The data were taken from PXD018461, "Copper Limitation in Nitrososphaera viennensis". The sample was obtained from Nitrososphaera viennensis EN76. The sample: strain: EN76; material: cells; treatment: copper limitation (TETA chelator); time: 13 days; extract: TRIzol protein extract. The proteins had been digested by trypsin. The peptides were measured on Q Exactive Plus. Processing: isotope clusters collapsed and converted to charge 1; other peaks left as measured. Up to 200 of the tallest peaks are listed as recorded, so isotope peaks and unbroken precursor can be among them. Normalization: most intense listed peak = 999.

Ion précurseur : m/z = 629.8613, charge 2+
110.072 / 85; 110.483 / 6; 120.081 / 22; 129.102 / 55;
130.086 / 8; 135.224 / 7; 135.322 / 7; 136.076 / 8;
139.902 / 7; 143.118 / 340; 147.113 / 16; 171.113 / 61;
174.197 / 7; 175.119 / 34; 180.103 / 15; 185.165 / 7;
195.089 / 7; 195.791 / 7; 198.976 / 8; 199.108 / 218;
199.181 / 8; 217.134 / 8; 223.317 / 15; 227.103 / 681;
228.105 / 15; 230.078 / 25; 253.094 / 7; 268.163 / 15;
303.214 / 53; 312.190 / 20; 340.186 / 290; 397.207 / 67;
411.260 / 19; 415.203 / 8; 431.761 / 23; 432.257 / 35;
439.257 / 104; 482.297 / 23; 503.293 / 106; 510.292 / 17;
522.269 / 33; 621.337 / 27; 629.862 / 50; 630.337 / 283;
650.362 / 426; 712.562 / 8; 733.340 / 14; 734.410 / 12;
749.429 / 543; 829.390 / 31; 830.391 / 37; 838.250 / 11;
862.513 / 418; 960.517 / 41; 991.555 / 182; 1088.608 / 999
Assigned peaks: 120.081 immonium F, 129.102 y1-H2O, 130.086 y1-NH3, 143.118 a2, 147.113 y1, 171.113 b2, 199.108 internal PE-CO, 227.103 internal PE, 228.105 internal PE isotope, 268.163 b3, 303.214 y2, 340.186 internal LPE, 397.207 b4, 431.761 y7^2, 432.257 y3, 439.257 internal PEIV, 482.297 a5, 503.293 y4, 510.292 b5, 629.862 precursor^2, 650.362 y5, 749.429 y6, 862.513 y7, 991.555 y8, 1088.608 y9
Best hit: GLPEIVFAERK
Chance of being right: 99%
Mass error: -0.1 ppm | Matched intensity: 85% | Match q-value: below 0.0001 | Protein: Putative 1-(5-phosphoribosyl)-5-amino-4-imidazole-carboxylate (AIR) carboxylase (NVIE_013930, A0A060HJD5) | Protein positions: 47-57 | Organism: Nitrososphaera viennensis | Residues whose order the peaks leave open: G1-L2